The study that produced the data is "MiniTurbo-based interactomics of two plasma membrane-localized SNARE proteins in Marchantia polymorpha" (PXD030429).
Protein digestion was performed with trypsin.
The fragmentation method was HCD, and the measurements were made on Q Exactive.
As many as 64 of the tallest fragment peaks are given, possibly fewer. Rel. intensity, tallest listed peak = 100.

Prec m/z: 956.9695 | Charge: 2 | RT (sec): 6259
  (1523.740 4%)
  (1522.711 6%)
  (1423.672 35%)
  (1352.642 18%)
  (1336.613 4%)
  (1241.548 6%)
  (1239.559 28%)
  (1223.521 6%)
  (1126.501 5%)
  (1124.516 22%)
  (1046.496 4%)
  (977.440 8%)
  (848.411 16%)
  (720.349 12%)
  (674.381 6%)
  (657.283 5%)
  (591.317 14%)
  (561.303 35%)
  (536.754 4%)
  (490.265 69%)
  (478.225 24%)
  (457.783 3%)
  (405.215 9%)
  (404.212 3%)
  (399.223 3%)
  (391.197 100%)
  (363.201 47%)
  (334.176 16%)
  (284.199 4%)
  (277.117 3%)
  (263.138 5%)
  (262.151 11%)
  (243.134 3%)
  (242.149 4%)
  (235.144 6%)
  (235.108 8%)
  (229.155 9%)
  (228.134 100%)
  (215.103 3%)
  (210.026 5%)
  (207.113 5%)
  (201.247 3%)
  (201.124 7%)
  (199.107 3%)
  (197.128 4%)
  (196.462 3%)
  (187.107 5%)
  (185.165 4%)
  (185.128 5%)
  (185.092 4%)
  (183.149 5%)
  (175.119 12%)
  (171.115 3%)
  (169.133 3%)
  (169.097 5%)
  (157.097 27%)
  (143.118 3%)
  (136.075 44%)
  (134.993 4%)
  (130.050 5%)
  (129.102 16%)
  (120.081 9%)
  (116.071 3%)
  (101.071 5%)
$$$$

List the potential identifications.
(carb)-LAYVALDFEQELDTSR (0.90)

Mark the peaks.
175.119 (y1 +R); 262.151 (y2 +S); 363.201 (y3 +T); 478.225 (y4 +D); 591.317 (y5 +L); 720.349 (y6 +E); 848.411 (y7 +Q); 1124.516 (y9 +FE); 1239.559 (y10 +D); 1352.642 (y11 +L); 1423.672 (y12 +A); 157.097 (b1 +(carb)-L); 228.134 (b2 +A); 391.197 (b3 +Y); 490.265 (b4 +V); 561.303 (b5 +A); 674.381 (b6 +L); 129.102 (a1); 143.118 (internal VA-CO); 171.115 (internal VA); 185.128 (internal AL); 207.113 (internal AY-CO); 235.108 (internal AY); 235.144 (internal YV-CO); 243.134 (internal EL); 263.138 (internal YV); 277.117 (internal FE); 284.199 (internal VAL); 334.176 (internal AYV); 399.223 (internal VALD); 405.215 (internal AYVA); 101.071 (imm. Q); 120.081 (imm. F); 136.075 (imm. Y)

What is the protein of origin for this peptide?
Actin (AXG93_763s1220, A0A176WPP5), residues 296 to 311; it is shared, with other genes numbering 1.